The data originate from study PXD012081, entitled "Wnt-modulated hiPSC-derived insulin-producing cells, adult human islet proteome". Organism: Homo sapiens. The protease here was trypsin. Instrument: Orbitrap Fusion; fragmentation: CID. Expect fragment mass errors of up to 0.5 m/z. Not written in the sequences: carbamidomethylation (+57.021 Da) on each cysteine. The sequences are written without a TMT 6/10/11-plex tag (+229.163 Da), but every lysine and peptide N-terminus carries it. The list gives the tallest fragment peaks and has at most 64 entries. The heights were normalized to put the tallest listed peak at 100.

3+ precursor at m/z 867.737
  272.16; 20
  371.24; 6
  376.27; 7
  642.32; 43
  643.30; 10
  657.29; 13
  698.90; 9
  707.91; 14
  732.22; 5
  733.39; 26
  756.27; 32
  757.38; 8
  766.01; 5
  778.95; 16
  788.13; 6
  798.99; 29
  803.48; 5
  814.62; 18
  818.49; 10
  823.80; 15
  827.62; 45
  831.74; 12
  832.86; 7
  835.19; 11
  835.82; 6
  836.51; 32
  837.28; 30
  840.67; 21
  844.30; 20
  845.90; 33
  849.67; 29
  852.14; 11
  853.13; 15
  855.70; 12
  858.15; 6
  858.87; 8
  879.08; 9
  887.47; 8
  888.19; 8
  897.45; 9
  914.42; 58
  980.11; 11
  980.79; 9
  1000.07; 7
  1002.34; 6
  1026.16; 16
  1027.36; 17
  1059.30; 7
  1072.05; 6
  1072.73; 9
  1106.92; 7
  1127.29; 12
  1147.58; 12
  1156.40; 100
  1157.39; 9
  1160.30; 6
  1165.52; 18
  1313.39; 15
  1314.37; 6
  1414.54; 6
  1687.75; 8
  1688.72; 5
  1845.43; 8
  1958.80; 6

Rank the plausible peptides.
VYCNMETGETCISANPSSVPR
Conf.: 0.99

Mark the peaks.
y(2)	272.16
y(3)	371.24
y(6)	642.32
y(6) iso1	643.30
b(9)²⁺	657.29
b(10)-H2O²⁺	698.90
b(10)²⁺	707.91
y(7)	756.27
y(7) iso1	757.38
b(11)-H2O²⁺	778.95
y(8)	827.62
b(12)-H2O²⁺	835.19
y(16)²⁺	853.13
b(13)²⁺	888.19
b(5) or y(9)-NH3	897.45
y(9)	914.42
b(15)²⁺	980.11
b(6)	1026.16
y(10)	1027.36
b(17)²⁺	1072.73
b(18)-H2O²⁺	1106.92
b(7)	1127.29
b(19)-H2O²⁺ or a(8)	1156.40
b(19)²⁺	1165.52
b(9)	1313.39
b(9) iso1	1314.37
b(10)	1414.54
b(12)	1687.75
b(12) iso1	1688.72

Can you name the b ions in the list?
b6, b7, b9, b10, b12, b13, b15, b17 and b19.

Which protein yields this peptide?
Collagen alpha-2(V) chain (COL5A2, P05997), residues 1326 to 1346.